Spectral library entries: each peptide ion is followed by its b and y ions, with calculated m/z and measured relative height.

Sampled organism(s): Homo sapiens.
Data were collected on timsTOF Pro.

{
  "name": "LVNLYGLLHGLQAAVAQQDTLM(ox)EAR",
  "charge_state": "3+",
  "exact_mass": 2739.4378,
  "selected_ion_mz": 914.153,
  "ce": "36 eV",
  "peaks": {"1562.905": [21.4, "b15"], "1547.748": [10.2, "y14"], "1392.800": [10.2, "b13"], "1264.650": [57.1, "y23^2"], "1207.628": [67.3, "y22^2"], "1178.547": [53.1, "y10"], "1151.086": [31.6, "y21^2"], "1107.510": [53.1, "y9"], "1069.555": [62.3, "y20^2"], "979.451": [25.5, "y8"], "851.393": [40.8, "y7"], "817.475": [29.6, "b16^2"], "781.956": [52.1, "b15^2"], "774.378": [68.4, "y14^2"], "736.366": [72.5, "y6"], "732.422": [77.5, "b14^2"], "710.348": [49.0, "y13^2"], "696.904": [63.3, "b13^2"], "661.385": [61.2, "b12^2"], "660.372": [22.4, "b6"], "639.311": [63.3, "y11^2"], "635.318": [51.0, "y5"], "603.350": [43.9, "b5"], "554.259": [100.0, "y9^2"], "522.234": [44.9, "y4"], "327.203": [50.0, "b3"], "246.156": [61.2, "y2"]}
}

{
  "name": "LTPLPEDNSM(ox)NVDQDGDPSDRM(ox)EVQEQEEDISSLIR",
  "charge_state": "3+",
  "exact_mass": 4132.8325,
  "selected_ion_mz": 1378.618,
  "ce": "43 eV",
  "peaks": {"1685.732": [82.9, "b15"], "1684.728": [86.9, "y29^2"], "1404.117": [100.0, "y24^2"], "1327.620": [60.5, "b12"], "1318.649": [50.0, "y11"], "1139.037": [57.9, "y19^2"], "989.481": [59.2, "y16^2"], "766.398": [36.8, "b7"], "575.351": [92.1, "y5"]}
}

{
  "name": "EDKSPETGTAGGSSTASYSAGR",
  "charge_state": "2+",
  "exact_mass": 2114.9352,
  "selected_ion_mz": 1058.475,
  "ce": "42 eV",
  "peaks": {"1100.497": [24.7, "y12"], "812.390": [46.2, "y8"], "686.299": [75.3, "b6"], "640.305": [11.8, "y6"], "460.204": [100.0, "b4"]}
}

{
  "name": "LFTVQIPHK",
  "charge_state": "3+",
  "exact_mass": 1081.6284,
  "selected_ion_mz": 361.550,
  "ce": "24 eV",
  "peaks": {"822.483": [16.0, "y7"], "721.436": [29.4, "y6"], "622.367": [36.2, "y5"], "494.309": [51.5, "y4"], "381.224": [78.5, "y3"], "362.207": [16.0, "b3"], "361.221": [63.8, "y6^2"], "284.172": [100.0, "y2"], "261.160": [77.3, "b2"]}
}